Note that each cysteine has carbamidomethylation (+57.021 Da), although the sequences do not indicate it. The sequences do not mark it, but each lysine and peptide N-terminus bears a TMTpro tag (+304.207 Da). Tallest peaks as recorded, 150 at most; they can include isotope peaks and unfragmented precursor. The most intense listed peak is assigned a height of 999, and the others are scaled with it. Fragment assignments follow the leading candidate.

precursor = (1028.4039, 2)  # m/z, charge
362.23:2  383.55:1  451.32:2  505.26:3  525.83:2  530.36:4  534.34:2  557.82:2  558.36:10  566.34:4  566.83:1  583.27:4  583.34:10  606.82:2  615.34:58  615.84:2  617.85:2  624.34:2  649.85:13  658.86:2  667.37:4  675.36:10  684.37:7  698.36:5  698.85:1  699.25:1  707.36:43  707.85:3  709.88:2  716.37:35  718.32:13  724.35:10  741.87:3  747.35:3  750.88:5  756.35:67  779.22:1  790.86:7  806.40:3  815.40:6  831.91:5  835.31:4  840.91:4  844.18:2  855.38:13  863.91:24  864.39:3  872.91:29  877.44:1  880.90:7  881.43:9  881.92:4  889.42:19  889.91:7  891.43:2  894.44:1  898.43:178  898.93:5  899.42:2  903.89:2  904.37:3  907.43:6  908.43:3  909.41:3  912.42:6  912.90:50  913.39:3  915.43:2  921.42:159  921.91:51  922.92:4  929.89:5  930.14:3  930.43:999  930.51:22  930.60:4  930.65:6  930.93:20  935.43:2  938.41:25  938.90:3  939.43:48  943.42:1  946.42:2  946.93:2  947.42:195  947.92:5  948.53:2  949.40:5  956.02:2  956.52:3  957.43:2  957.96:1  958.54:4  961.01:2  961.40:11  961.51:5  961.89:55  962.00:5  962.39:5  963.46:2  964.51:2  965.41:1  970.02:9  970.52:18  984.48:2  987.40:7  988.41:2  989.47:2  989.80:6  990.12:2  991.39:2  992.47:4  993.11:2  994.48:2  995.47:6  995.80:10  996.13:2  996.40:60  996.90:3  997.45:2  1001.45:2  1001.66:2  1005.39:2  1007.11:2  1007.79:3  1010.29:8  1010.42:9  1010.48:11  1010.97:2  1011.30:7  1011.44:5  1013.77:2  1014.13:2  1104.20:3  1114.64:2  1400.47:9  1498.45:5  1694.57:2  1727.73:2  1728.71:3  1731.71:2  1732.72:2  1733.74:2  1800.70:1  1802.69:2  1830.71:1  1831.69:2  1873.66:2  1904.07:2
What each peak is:
1498.45 y11
1694.57 y13
362.23 b1
558.36 b3
958.54 b6
1114.64 b7
557.82 b7++
615.34 b8++
698.85 b9++
756.35 b10++
904.37 b12++
961.89 b13++
844.18 y7-H3PO4
1400.47 y11-H3PO4
606.82 b8-NH3++
649.85 b9-H3PO4++
707.36 b10-H3PO4++
747.35 b10-H2O++
790.86 b11-H3PO4++
855.38 b12-H3PO4++
912.90 b13-H3PO4++
530.36 a3
996.40 precursor-CH4SO++
615.84 b8++ M+1
913.39 b13-H3PO4++ M+1
962.39 b13++ M+1
996.90 precursor-CH4SO++ M+1
ID: GPVPM(+15.99)RRDS(+79.97)DS(+79.97)EDD 90%
Modifications: oxidation on M5, phosphorylation on S9 and phosphorylation on S11
Formula: C69[13C]7H125N21[15N]2O37P2S
Theoretical neutral mass: 2054.7978 Da
Precursor mass error: -2.2 ppm
Explained intensity: 16%
Cleavages seen: 9 of 13
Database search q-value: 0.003
From protein: Phosducin-like protein 3 (Pdcl3, Q8BVF2)
Protein positions: 227-240
Precursor neutral mass: 2054.793 Da
Residues whose order the peaks leave open: P2-V3, P4-R6, S11-E12

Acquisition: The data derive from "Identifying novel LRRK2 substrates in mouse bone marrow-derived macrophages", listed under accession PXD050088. Sample: Mus musculus. The sample: material: bone marrow-derived macrophages. The protease here was trypsin. For these measurements the instrument was Orbitrap Eclipse and fragmentation was done by CID.